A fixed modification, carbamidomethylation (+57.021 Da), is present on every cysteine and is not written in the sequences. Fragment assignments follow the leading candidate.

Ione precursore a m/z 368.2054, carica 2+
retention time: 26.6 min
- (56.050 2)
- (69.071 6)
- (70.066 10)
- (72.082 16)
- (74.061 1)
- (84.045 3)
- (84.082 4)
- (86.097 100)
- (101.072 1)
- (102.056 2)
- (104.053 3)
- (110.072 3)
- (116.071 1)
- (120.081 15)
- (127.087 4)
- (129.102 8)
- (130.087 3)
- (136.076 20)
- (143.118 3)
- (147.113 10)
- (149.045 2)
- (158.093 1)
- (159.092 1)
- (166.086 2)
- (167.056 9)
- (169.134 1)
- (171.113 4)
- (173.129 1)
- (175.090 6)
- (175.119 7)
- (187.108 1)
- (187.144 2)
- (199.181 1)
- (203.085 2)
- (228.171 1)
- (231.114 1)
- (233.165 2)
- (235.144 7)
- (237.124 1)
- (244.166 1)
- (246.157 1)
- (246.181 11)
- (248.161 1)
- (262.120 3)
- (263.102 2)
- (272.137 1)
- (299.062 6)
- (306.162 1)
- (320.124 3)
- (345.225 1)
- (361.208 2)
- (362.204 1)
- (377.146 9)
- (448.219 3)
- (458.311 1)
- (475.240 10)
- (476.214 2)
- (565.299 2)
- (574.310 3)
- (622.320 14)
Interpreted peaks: 147.113 = y1; 246.181 = y2; 361.208 = y3; 565.299 = y5; 622.320 = y6; 171.113 = b2; 129.102 = y1-H2O; 130.087 = y1-NH3; 228.171 = y2-H2O; 143.118 = a2; 262.120 = internal GGF; 263.102 = internal FD; 320.124 = internal GFD; 377.146 = internal GGFD; 72.082 = imm V; 84.082 = imm K-NH3; 86.097 = imm L/I; 120.081 = imm F
Possible peptides:
  IGGFDVK: near certain
Mass error: -0.1 ppm
Observed mass: 734.396 Da

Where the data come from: The enzyme used for digestion was trypsin. Dissociation method: HCD.